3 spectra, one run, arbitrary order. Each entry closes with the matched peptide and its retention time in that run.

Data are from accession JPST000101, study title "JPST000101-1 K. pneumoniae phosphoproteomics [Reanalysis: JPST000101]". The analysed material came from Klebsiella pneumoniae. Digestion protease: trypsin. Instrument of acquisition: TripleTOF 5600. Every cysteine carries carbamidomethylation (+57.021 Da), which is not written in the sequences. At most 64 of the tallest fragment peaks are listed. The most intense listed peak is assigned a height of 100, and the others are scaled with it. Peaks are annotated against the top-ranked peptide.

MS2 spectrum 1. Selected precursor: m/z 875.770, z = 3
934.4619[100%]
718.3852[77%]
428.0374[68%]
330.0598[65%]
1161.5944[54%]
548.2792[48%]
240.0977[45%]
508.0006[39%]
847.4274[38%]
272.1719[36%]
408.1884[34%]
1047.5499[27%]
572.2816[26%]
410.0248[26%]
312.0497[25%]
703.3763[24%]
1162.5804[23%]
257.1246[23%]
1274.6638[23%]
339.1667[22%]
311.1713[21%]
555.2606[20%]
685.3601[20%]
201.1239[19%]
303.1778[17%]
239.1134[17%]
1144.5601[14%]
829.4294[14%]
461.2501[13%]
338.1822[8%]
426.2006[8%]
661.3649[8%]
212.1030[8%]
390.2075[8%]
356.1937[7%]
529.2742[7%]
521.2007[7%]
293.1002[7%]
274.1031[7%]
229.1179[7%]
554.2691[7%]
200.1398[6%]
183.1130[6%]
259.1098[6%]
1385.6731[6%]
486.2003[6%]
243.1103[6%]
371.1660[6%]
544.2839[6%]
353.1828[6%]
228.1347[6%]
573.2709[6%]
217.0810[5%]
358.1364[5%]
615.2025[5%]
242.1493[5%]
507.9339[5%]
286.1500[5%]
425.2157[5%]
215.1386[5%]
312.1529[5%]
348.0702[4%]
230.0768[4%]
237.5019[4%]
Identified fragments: 303.1778 = y3; 390.2075 = y4; 461.2501 = y5; 548.2792 = y6; 661.3649 = y7; 718.3852 = y8; 847.4274 = y9; 934.4619 = y10; 1047.5499 = y11; 1161.5944 = y12; 1274.6638 = y13; 257.1246 = b2; 356.1937 = b3; 703.3763 = b6; 286.1500 = y3-NH3; 1144.5601 = y12-NH3; 239.1134 = b2-H2O; 240.0977 = b2-NH3; 338.1822 = b3-H2O; 339.1667 = b3-NH3; 425.2157 = b4-H2O; 426.2006 = b4-NH3; 572.2816 = b5-H2O; 573.2709 = b5-NH3; 685.3601 = b6-H2O; 183.1130 = int LS-H2O; 200.1398 = int QV-CO; 201.1239 = int LS; 217.0810 = int SE; 228.1347 = int QV; 230.0768 = int DN; 242.1493 = int QL; 243.1103 = int NQ; 274.1031 = int SEG; 358.1364 = int DNQ; 371.1660 = int NQQ; 521.2007 = int YDNQ
What it could be:
1. QQVSFIYDNQQLNLSEGLSASGAR | 99%
Recorded at 58.6 min

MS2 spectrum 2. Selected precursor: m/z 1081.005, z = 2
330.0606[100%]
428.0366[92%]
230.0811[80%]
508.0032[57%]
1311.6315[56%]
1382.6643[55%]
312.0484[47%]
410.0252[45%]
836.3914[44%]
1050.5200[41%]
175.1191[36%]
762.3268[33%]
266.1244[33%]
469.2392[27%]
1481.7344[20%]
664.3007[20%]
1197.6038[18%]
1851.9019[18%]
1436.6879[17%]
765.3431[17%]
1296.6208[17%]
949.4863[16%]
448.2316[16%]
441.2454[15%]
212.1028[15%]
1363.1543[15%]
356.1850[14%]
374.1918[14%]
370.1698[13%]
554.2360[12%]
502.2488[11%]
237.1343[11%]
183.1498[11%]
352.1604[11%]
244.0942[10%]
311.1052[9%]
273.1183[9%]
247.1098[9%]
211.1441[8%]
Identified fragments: 175.1191 = y1; 448.2316 = y3; 664.3007 = y5; 765.3431 = y6; 836.3914 = y7; 949.4863 = y8; 1050.5200 = y9; 1197.6038 = y10; 1311.6315 = y11; 1382.6643 = y12; 1481.7344 = y13; 311.1052 = b2; 247.1098 = b2-CH4SO; 273.1183 = int SGGA; 370.1698 = int PSGGA; 469.2392 = int PSGGAV
What it could be:
1. YM[+15.9949]PSGGAVANFTLATSESWR | 99%
Recorded at 58.1 min

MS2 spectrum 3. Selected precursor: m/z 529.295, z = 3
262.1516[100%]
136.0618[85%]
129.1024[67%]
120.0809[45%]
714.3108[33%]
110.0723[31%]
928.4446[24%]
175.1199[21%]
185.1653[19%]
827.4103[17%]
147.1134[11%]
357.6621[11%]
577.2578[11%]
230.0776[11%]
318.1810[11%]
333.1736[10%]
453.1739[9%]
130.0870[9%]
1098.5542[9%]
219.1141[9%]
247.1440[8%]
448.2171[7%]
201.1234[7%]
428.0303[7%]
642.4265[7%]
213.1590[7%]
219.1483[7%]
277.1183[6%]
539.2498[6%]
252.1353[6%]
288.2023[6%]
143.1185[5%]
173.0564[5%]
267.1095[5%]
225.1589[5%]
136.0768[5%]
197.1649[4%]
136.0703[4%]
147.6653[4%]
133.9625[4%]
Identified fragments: 175.1199 = y1; 262.1516 = y2; 448.2171 = y4; 577.2578 = y5; 714.3108 = y6; 357.6621 = y6 2+; 827.4103 = y7; 928.4446 = y8; 1098.5542 = y10; 225.1589 = b2-NH3; 185.1653 = int LV-CO; 201.1234 = int VT; 213.1590 = int LV; 219.1141 = int FA; 219.1483 = int VF-CO; 247.1440 = int VF; 267.1095 = int HE; 318.1810 = int VFA; 453.1739 = int HEAD; 110.0723 = imm H; 120.0809 = imm F
What it could be:
1. KLVFAVTIHEADSR | 99%
Recorded at 44.1 min